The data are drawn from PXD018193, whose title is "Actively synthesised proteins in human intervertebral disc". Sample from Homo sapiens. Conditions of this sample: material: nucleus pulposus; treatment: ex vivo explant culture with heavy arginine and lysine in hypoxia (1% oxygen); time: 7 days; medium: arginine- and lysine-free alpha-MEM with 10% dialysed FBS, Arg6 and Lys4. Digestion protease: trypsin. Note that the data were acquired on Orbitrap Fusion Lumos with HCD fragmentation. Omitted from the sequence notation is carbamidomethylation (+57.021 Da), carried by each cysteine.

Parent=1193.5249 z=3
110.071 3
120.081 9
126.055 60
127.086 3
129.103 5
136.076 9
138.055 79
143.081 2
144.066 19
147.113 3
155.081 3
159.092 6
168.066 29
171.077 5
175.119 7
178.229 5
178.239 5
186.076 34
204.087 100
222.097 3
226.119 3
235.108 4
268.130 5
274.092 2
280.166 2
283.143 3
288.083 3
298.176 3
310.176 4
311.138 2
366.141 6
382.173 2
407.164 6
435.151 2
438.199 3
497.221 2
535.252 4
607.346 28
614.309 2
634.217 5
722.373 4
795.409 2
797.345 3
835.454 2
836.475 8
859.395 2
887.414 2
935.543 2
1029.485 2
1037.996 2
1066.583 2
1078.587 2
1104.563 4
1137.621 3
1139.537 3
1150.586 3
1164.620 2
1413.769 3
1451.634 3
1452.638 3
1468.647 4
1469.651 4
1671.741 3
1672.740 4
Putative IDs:
1. YFWYHN(+1501.56)DTLLDPSLYK at M+2 | good
Modified residues: an N-glycan of composition HexNAc5Hex3 on N6 | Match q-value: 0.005 | Protein match: Cartilage intermediate layer protein 1 (CILP, O75339) | Protein positions: 341-356 | Organism: Homo sapiens | Observed mass: 3577.553 Da (M+2 peak) | Order not fixed by the main ion series: Y1-F2, Y4-H5, D7-L9, P12-L14
Assigned peaks: oxonium HexNAc = 204.09, oxonium HexNAc fragment = 138.06, oxonium HexNAc-H2O = 186.08, oxonium HexNAc-2H2O = 168.07, y5 = 607.35, oxonium HexNAc fragment = 144.07, F immonium = 120.08, Y immonium = 136.08, oxonium HexHexNAc = 366.14, W immonium = 159.09, y1-H2O = 129.10, y2 = 310.18, b11 M+1 = 1469.65, b11 = 1468.65, y6 = 722.37, Y1²⁺ = 1139.54, a2 = 283.14, y1 = 147.11, H immonium = 110.07, b11-NH3 M+1 = 1452.64, b5 = 797.35, int. PSL = 298.18, b11-NH3 = 1451.63, y10 = 1164.62, b2 = 311.14, Y0²⁺ = 1038.00, y7 = 835.45, b3 = 497.22, int. PSL-H2O = 280.17